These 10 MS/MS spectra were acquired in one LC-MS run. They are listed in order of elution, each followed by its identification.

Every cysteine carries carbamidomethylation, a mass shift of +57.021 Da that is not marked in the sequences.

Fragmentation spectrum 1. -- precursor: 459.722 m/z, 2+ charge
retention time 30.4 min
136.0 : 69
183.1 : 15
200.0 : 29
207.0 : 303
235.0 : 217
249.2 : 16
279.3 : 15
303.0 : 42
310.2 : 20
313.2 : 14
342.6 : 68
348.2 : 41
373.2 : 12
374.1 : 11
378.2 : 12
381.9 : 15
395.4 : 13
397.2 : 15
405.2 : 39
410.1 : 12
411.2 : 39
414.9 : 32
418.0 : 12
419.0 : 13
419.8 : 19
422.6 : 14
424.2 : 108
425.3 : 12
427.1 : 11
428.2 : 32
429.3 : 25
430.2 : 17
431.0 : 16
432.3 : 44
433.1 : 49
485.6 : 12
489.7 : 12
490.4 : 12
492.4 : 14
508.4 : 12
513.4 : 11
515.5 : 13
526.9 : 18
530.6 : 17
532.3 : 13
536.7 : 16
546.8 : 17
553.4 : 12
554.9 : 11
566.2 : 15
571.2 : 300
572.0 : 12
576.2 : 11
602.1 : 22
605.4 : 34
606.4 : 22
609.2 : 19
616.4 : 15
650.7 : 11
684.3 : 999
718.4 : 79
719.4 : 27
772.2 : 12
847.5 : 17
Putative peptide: AYICTYK 0.99
Precursor neutral mass: 917.429 Da
Annotated peaks: 411.2 is y3; 571.2 is y4; 684.3 is y5; 342.6 is y5++; 424.2 is y6++; 235.0 is b2; 348.2 is b3; 207.0 is a2; 136.0 is Y immonium

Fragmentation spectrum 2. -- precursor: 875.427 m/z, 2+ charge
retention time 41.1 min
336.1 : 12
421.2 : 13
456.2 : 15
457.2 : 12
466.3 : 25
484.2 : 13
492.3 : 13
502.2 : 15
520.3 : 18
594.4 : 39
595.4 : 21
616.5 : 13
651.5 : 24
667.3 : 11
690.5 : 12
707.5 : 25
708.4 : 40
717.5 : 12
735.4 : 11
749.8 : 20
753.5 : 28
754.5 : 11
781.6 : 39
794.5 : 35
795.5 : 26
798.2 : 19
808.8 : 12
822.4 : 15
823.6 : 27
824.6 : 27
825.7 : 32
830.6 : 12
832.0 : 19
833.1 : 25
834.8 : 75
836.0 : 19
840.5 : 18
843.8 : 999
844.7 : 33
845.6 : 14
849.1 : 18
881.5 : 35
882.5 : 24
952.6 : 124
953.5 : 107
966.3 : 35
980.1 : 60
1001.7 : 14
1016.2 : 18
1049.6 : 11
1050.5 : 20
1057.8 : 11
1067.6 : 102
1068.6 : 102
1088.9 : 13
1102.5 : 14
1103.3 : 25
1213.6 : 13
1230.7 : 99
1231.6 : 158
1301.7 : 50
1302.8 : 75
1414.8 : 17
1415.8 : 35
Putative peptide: STM(ox)LAYDASSIQYRK 0.99
Precursor neutral mass: 1748.839 Da
Annotated peaks: 466.3 is y3; 594.4 is y4; 707.5 is y5; 794.5 is y6; 881.5 is y7; 952.6 is y8; 1067.6 is y9; 1230.7 is y10; 1301.7 is y11; 651.5 is y11++; 781.6 is y13++; 882.5 is y7 isotope

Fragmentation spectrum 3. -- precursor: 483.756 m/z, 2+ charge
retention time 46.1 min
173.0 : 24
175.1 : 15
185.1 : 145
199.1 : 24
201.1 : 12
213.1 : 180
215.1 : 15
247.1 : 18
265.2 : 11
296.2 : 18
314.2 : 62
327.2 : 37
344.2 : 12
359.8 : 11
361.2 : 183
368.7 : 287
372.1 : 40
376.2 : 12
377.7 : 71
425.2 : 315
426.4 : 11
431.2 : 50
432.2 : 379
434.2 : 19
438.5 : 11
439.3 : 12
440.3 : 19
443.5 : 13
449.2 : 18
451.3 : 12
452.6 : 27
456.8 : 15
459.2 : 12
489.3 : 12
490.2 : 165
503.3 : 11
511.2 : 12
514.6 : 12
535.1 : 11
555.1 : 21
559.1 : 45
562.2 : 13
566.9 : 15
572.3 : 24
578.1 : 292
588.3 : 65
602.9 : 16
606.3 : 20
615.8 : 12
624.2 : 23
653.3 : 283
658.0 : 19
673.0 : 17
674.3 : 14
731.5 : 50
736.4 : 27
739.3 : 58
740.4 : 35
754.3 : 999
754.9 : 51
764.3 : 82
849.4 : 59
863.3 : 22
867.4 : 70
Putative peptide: VLTYEWR 0.99
Precursor neutral mass: 965.497 Da
Annotated peaks: 361.2 is y2; 490.2 is y3; 653.3 is y4; 327.2 is y4++; 754.3 is y5; 377.7 is y5++; 867.4 is y6; 213.1 is b2; 314.2 is b3; 736.4 is y5-H2O; 368.7 is y5-H2O++; 849.4 is y6-H2O; 425.2 is y6-H2O++; 588.3 is b5-H2O; 185.1 is a2; 764.3 is a6

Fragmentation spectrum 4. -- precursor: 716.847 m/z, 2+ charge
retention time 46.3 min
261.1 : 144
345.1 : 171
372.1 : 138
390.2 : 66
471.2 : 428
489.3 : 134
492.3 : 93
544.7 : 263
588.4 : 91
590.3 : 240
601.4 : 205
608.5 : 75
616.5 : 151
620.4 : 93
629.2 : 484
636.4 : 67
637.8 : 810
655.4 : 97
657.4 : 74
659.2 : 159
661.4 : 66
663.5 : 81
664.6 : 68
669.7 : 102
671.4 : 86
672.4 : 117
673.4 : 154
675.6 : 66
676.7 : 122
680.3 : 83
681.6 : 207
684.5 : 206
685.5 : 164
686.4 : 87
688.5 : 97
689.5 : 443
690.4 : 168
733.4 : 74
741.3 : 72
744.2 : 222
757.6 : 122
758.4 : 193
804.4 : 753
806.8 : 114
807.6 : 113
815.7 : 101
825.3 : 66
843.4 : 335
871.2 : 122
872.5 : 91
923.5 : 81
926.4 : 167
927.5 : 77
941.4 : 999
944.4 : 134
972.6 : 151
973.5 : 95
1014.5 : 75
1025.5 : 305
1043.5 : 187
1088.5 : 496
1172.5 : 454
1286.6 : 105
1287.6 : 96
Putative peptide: SAWFHDVTVENK 0.99
Precursor neutral mass: 1431.679 Da
Annotated peaks: 261.1 is y2; 390.2 is y3; 489.3 is y4; 590.3 is y5; 689.5 is y6; 804.4 is y7; 941.4 is y8; 471.2 is y8++; 1088.5 is y9; 544.7 is y9++; 637.8 is y10++; 673.4 is y11++; 345.1 is b3; 492.3 is b4; 629.2 is b5; 744.2 is b6; 843.4 is b7; 944.4 is b8; 1043.5 is b9; 1172.5 is b10; 1286.6 is b11; 372.1 is y3-H2O; 825.3 is b7-H2O; 926.4 is b8-H2O; 1025.5 is b9-H2O; 601.4 is a5; 690.4 is y6 isotope; 927.5 is b8-H2O isotope; 1287.6 is b11 isotope

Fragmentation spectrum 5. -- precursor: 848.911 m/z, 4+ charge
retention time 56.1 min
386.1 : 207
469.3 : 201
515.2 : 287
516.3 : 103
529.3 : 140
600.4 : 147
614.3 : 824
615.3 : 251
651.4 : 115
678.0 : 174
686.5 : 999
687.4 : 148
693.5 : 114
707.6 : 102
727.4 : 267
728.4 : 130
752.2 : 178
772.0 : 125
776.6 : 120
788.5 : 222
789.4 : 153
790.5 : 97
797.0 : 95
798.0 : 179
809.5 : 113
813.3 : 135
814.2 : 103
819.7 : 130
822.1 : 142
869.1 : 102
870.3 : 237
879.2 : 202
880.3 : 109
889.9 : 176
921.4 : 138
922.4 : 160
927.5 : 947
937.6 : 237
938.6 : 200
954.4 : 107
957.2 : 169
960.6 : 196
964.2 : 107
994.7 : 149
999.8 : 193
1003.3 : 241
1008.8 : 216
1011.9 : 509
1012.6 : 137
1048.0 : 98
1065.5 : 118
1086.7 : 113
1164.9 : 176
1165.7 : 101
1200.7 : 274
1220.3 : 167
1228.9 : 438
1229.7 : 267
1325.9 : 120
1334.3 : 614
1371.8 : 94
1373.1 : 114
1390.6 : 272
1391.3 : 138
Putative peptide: RPAISPAYSNENAPGSWNGDQDAGPLLVENPR 0.90
Precursor neutral mass: 3391.615 Da
Annotated peaks: 386.1 is y3; 515.2 is y4; 614.3 is y5; 727.4 is y6; 937.6 is y8; 469.3 is y8++; 994.7 is y9; 1065.5 is y10; 1011.9 is y19++; 693.5 is b7; 529.3 is b10++; 686.5 is b13++; 957.2 is b18++; 1228.9 is b24++; 1390.6 is b27++; 798.0 is b16-H2O++ or y15++; 516.3 is y4 isotope; 615.3 is y5 isotope; 728.4 is y6 isotope

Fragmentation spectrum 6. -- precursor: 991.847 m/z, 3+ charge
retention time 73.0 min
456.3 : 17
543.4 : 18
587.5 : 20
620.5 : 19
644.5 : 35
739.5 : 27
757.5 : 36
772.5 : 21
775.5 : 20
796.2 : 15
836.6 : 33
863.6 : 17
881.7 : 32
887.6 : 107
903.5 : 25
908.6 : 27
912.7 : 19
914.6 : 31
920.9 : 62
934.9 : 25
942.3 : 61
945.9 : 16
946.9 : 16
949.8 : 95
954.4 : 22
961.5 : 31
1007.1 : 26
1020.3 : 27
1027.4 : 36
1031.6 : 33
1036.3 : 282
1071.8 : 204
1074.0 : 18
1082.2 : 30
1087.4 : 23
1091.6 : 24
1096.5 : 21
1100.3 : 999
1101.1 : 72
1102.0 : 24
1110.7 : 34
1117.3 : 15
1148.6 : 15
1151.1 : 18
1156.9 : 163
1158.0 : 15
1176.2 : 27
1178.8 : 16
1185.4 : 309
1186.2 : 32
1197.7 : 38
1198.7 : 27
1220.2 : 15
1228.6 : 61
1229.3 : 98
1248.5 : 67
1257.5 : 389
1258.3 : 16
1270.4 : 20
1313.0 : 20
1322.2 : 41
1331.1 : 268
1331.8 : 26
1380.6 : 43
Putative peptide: ITVFGSGIGASCVSLLTLSHHSEGLFQR 0.99
Precursor neutral mass: 2972.519 Da
Annotated peaks: 836.6 is y7; 1110.7 is y9; 1197.7 is y10; 1036.3 is y18++; 1071.8 is y19++; 1100.3 is y20++; 1156.9 is y21++; 1185.4 is y22++; 1257.5 is y24++; 1331.1 is y25++; 887.6 is y25+++; 1380.6 is y26++; 775.5 is b8; 587.5 is b6-H2O; 644.5 is b7-H2O; 757.5 is b8-H2O; 1198.7 is y10 isotope

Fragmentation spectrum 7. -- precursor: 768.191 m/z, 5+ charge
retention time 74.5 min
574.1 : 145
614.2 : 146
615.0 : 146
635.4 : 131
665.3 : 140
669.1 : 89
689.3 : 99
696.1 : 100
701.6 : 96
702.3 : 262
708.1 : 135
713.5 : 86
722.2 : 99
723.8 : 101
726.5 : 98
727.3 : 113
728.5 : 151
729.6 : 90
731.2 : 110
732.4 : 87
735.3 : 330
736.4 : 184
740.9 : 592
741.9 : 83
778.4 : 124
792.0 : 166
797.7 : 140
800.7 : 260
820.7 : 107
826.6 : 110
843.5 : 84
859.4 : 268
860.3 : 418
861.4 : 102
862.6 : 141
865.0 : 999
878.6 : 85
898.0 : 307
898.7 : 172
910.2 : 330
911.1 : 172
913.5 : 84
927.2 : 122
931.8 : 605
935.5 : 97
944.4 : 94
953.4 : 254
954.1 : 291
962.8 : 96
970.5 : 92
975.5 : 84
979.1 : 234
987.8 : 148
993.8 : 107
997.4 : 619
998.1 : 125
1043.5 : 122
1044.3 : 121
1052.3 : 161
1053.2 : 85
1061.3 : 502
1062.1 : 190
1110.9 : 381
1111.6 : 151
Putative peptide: LNQYDLLGQTVDSGIVQSSTGEYVVMTTHFHLKR 0.90
Precursor neutral mass: 3835.919 Da
Annotated peaks: 910.2 is y15++; 997.4 is y17++; 1061.3 is y18++; 1110.9 is y19++; 740.9 is y19+++; 865.0 is y23+++; 898.0 is y24+++; 931.8 is y25+++; 860.3 is b7; 861.4 is b7 isotope

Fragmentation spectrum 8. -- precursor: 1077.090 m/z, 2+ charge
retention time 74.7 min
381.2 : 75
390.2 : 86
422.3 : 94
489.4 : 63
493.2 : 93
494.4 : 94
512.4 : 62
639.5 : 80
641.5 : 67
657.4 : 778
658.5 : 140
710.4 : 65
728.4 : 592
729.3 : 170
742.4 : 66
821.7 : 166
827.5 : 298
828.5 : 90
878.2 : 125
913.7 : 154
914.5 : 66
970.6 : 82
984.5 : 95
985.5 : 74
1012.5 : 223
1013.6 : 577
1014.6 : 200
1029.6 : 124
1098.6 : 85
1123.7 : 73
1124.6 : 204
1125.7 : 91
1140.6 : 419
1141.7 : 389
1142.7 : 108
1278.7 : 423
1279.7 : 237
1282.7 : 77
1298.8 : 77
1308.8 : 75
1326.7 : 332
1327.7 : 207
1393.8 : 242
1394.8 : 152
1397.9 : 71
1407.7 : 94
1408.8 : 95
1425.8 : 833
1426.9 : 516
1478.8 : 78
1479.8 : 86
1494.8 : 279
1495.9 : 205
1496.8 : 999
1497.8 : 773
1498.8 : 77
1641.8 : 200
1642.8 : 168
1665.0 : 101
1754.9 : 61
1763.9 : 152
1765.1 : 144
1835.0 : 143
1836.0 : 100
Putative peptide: TLLALFTDHQWVAPAVATAK 0.99
Precursor neutral mass: 2152.165 Da
Annotated peaks: 390.2 is y4; 489.4 is y5; 657.4 is y7; 728.4 is y8; 827.5 is y9; 1013.6 is y10; 1141.7 is y11; 1278.7 is y12; 1393.8 is y13; 1494.8 is y14; 1641.8 is y15; 821.7 is y15++; 1754.9 is y16; 878.2 is y16++; 913.7 is y17++; 512.4 is b5; 1012.5 is b9; 1140.6 is b10; 1326.7 is b11; 1425.8 is b12; 1496.8 is b13; 1665.0 is b15; 1763.9 is b16; 1835.0 is b17; 639.5 is y7-H2O; 710.4 is y8-H2O; 1124.6 is y11-NH3; 381.2 is b4-H2O; 494.4 is b5-H2O; 641.5 is b6-H2O; 742.4 is b7-H2O; 1308.8 is b11-H2O; 1407.7 is b12-H2O; 1408.8 is b12-NH3; 1478.8 is b13-H2O; 1479.8 is b13-NH3; 984.5 is a9; 1298.8 is a11; 1397.9 is a12; 658.5 is y7 isotope; 729.3 is y8 isotope; 828.5 is y9 isotope; 1014.6 is y10 isotope; 1125.7 is y11-NH3 isotope; 1142.7 is y11 isotope; 1279.7 is y12 isotope; 1327.7 is b11 isotope; 1394.8 is y13 isotope; 1426.9 is b12 isotope; 1495.9 is y14 isotope; 1497.8 is b13 isotope; 1642.8 is y15 isotope; 1765.1 is b16 isotope; 1836.0 is b17 isotope

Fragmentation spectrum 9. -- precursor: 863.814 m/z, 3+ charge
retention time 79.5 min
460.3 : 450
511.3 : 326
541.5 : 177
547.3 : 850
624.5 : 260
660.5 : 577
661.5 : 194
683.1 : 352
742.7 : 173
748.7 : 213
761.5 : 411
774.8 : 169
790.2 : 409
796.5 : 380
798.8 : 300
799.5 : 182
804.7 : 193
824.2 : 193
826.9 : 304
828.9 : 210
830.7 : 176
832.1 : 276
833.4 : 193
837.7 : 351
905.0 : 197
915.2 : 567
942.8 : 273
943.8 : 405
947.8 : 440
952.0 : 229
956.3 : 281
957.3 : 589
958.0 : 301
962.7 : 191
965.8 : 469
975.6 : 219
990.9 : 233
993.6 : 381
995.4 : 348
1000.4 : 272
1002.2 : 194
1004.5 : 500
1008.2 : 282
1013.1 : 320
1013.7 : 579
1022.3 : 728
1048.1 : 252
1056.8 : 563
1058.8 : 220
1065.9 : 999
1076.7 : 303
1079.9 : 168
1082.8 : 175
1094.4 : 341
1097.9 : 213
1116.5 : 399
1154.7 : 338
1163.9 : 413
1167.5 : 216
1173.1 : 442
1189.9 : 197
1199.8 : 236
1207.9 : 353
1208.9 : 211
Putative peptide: DAVPARTSLGITTVLTMTTLSTIAR 0.99
Precursor neutral mass: 2588.420 Da
Annotated peaks: 460.3 is y4; 547.3 is y5; 660.5 is y6; 761.5 is y7; 993.6 is y9; 1094.4 is y10; 1207.9 is y11; 990.9 is y19++; 541.5 is b11++; 748.7 is b15++; 915.2 is b18++; 965.8 is b19++; 1022.3 is b20++; 1065.9 is b21++; 1116.5 is b22++; 1173.1 is b23++; 975.6 is y9-H2O; 661.5 is y6 isotope; 1208.9 is y11 isotope

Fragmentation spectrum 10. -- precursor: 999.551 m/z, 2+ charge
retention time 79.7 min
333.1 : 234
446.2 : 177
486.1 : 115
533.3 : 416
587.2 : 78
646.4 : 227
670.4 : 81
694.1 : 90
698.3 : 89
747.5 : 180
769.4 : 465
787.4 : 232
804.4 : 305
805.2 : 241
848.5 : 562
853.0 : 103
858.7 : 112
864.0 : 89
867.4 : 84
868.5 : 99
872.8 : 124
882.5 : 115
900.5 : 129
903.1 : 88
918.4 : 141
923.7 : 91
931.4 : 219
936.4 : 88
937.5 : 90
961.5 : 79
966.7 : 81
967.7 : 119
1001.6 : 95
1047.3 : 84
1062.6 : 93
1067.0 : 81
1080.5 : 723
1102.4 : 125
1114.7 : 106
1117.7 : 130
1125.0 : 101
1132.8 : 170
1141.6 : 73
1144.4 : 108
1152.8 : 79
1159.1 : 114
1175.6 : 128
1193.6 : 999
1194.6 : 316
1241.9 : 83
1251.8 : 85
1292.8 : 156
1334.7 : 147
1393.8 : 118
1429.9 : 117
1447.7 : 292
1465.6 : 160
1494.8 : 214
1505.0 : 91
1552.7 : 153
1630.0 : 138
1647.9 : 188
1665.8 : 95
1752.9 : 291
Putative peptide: TVFGVTTVLTMTTLSISAR 0.99
Precursor neutral mass: 1997.087 Da
Annotated peaks: 333.1 is y3; 446.2 is y4; 533.3 is y5; 646.4 is y6; 747.5 is y7; 848.5 is y8; 1080.5 is y10; 1193.6 is y11; 1292.8 is y12; 1393.8 is y13; 1494.8 is y14; 805.2 is b8; 918.4 is b9; 1251.8 is b12; 1465.6 is b14; 1552.7 is b15; 1665.8 is b16; 1752.9 is b17; 961.5 is y9-H2O; 1062.6 is y10-H2O; 1175.6 is y11-H2O; 486.1 is b5-H2O; 587.2 is b6-H2O; 787.4 is b8-H2O; 900.5 is b9-H2O; 1001.6 is b10-H2O; 1334.7 is b13-H2O; 1447.7 is b14-H2O; 1647.9 is b16-H2O; 1194.6 is y11 isotope

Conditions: The study's record names Mus musculus and Rattus norvegicus. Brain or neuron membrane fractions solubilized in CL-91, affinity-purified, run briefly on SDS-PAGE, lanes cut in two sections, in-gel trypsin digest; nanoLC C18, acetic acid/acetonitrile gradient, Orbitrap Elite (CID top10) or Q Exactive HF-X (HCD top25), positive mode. Sample details: material: brain membrane fraction; treatment: affinity purification with anti-GBRA1; method: Orbitrap Elite, CID top10. The protease used was trypsin. Fragment m/z values are accurate only to about 0.5.